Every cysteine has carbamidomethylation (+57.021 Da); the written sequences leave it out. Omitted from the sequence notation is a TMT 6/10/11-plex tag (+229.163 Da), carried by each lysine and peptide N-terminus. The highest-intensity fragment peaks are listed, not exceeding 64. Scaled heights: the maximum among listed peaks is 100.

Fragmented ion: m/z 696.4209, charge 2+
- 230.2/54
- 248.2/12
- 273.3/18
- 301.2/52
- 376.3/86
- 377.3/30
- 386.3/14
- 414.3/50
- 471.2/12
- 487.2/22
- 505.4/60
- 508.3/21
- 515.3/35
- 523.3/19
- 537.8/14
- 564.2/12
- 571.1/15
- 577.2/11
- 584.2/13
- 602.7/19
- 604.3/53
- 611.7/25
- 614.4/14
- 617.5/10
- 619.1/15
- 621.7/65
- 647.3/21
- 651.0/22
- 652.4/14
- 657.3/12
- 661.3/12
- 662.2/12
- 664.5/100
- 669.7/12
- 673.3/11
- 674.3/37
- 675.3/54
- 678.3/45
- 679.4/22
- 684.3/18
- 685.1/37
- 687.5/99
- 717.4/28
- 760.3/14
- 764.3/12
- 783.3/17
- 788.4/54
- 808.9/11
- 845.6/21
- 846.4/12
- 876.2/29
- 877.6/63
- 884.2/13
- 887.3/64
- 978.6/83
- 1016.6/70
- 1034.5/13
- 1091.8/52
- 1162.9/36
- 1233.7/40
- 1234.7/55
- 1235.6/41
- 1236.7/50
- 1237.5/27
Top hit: ALTCLVEK
Posterior probability: 0.99
Alternatives: none
Modifications: only the fixed ones
Elemental formula: C56[13C]8H112N12[15N]2O17S
Monoisotopic mass: 1390.8260 Da
Precursor error: +0.9 ppm
Explained intensity: 44%
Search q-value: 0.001
Neutral mass: 1390.827 Da
Specificity: one end was not made by the enzyme
Fragment matches:
273.3: a1
301.2: b1
376.3: y1
377.3: y1 iso1
386.3: a2
414.3: b2
505.4: y2
515.3: b3
604.3: y3
657.3: b4-18
675.3: b4
687.5: precursor-18(2+)
717.4: y4
788.4: b5
877.6: y5
978.6: y6
1016.6: b7
1091.8: y7

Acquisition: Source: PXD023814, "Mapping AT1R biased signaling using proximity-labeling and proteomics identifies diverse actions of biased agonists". Sample source (organism): Homo sapiens. Experimental condition: material: cells (streptavidin-enriched proximity-labeled proteins); genotype: doxycycline-inducible AT1R-APEX overexpression; extract: biotin-streptavidin enrichment; method: TMT multiplexed labeling, Orbitrap. Peptides were produced with trypsin as the protease. The spectra were recorded with CID fragmentation. Fragment m/z values are accurate only to about 0.5.